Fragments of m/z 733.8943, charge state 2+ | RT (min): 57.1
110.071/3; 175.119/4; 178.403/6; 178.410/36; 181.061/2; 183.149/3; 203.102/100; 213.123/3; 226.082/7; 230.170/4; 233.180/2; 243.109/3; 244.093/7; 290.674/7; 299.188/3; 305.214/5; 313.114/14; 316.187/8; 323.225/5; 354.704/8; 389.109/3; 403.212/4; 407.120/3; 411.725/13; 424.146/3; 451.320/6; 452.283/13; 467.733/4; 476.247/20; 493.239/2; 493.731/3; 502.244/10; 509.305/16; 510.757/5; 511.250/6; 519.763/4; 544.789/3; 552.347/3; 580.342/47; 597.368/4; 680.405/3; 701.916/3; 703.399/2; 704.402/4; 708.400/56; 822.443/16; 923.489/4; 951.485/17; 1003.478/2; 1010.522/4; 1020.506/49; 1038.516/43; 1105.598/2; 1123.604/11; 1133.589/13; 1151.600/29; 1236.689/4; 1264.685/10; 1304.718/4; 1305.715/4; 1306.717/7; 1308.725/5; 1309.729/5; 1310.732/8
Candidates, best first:
* [TMTpro]-FGAQNESLLPS: 0.99
PTMs: a TMTpro tag on the N-terminus; Molecular formula: C59[13C]7H104N14[15N]2O21; Calculated mass: 1465.7737 Da; Intensity explained: 66%; Cleavages seen: 9 of 10; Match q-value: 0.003; Taxon: Homo sapiens; Neutral mass: 1465.774 Da; Stretches of unproven order: P10-S11
Annotation: {"203.10": "y(2)+", "226.08": "internal NE-H2O", "243.11": "internal QN", "244.09": "internal NE", "305.21": "whole tag", "316.19": "y(3)+", "452.28": "b(1)+", "509.31": "b(2)+", "552.35": "a(3)+", "580.34": "b(3)+", "680.41": "a(4)+", "708.40": "b(4)+", "822.44": "b(5)+", "923.49": "a(6)+", "951.49": "b(6)+", "1010.52": "a(7)+", "1020.51": "b(7)-H2O+", "1038.52": "b(7)+", "1123.60": "a(8)+", "1133.59": "b(8)-H2O+", "1151.60": "b(8)+", "1236.69": "a(9)+", "1264.69": "b(9)+"}

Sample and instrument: The sample material stems from Homo sapiens. Proteins were cut into peptides with trypsin. Instrument used: Orbitrap Fusion Lumos. Fragmentation used: HCD.